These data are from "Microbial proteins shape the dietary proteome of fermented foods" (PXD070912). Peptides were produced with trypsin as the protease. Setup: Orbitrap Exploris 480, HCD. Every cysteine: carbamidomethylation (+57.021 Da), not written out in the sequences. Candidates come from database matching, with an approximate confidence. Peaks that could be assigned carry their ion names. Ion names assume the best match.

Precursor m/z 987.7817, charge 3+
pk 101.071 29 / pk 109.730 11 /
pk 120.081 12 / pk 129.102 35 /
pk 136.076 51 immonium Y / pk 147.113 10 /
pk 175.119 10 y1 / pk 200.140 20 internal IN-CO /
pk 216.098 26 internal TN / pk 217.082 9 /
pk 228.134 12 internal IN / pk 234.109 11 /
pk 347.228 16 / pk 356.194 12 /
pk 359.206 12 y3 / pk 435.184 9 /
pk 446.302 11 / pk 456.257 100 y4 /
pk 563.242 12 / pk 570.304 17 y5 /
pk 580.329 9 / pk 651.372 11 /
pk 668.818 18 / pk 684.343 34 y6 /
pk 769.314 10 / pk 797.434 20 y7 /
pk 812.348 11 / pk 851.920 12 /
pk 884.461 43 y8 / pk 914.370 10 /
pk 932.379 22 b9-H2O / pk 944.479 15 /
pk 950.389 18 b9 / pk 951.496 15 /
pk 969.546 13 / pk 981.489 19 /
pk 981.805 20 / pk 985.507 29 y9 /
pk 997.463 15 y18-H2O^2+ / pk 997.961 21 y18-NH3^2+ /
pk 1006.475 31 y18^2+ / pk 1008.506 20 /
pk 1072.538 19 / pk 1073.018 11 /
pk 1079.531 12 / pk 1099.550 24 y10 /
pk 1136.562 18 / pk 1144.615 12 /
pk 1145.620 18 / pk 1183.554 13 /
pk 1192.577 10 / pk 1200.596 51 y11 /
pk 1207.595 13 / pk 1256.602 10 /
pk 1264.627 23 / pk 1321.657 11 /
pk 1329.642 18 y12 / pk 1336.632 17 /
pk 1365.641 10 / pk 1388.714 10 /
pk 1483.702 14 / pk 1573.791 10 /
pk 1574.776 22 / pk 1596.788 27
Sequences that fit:
  YSYGTSYGAPYGTTYETNTSINNPPSR - 90%
PTMs: none; Monoisotopic mass: 2960.3101 Da; Precursor error: +4.5 ppm; Explained intensity: 47%; Backbone bonds with an ion: 12 of 26; Residues the ladder does not order: Y1-A9, P10-Y15, P25-S26